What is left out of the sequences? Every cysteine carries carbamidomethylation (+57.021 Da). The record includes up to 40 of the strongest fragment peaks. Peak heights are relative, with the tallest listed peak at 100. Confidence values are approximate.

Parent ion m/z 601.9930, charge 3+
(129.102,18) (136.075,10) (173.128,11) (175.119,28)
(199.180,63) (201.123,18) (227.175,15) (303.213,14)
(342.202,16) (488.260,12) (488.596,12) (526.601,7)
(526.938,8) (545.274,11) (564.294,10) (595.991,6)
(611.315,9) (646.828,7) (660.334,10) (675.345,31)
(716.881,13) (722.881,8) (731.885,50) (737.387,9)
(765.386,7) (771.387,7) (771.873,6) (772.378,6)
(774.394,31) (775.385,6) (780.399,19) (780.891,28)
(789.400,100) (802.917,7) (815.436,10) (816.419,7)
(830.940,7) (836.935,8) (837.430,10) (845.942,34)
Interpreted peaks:
- y(14)^2, 789.400
- a(2), 199.180
- y(13)^2, 731.885
- y(15)^2, 845.942
- y(12)^2, 675.345
- y(14)-17^2, 780.891
- y(1), 175.119
- y(14)-18^2, 780.399
- internal SI, 201.123
- b(3), 342.202
- b(2), 227.175
- y(2), 303.213
- y(13)^3 M+1, 488.596
- y(13)^3, 488.260
- internal SI-28, 173.128
- y(15)-17^2, 837.430
- y(15)^3, 564.294
- y(10)^2, 611.315
- y(15)-18^2, 836.935
- y(13)-18^2, 722.881
- y(14)^3 M+1, 526.938
- y(11)^2, 646.828
- y(14)^3, 526.601
- prec-18^3, 595.991
Leading candidate: LLDLGAPSIIVQNEKR + a calcium ion in place of two protons (+37.947 Da) (site open)
Estimated probability: 90%
Protein: DNA-directed RNA polymerase subunit beta' (rpoC, A0ABM5M3F4); Residues: 271-286; Measured neutral mass: 1802.957 Da

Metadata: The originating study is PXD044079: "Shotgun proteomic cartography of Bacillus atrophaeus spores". Organism of origin: Bacillus atrophaeus ATCC 9372. The sample: strain: ATCC 9372; material: spores; extract: SDS-PAGE single band, trypsin digest. The enzyme used for digestion was trypsin. Spectrometer: Q Exactive HF.